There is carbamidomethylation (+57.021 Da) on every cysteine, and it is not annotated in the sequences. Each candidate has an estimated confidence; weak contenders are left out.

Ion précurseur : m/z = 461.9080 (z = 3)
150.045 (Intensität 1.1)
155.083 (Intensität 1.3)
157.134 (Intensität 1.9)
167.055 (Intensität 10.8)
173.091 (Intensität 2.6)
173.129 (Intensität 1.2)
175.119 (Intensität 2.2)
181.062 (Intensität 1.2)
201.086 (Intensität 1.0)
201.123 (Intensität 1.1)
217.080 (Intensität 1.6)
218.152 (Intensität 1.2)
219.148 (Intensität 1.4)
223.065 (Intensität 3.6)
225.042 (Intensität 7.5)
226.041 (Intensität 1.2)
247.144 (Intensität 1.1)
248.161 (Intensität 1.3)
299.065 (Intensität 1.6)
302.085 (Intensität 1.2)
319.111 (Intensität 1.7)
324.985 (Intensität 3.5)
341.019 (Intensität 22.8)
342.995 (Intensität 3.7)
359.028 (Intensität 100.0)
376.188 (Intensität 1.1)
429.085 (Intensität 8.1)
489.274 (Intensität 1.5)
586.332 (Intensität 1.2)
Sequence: M(ox)IQVYFPKEGR (fairly high)
Modified residues: oxidation on M1
Calculated mass: 1382.7017 Da
Error: +0.4 ppm
Share of listed intensity explained: 3%
Backbone bonds with an ion: 3 of 10
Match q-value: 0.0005
From protein: Small ribosomal subunit protein mS22 (MRPS22, P82650)
Residues: 192-202
Order not fixed by the main ion series: M1-F6, K8-G10
What each peak is:
y1+: 175.12
y4+: 489.27
y5+: 586.33

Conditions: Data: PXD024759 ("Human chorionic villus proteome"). The sample was obtained from Homo sapiens. Experimental condition: material: chorionic villus. Proteins were subjected to digestion with trypsin. Recorded on Q Exactive.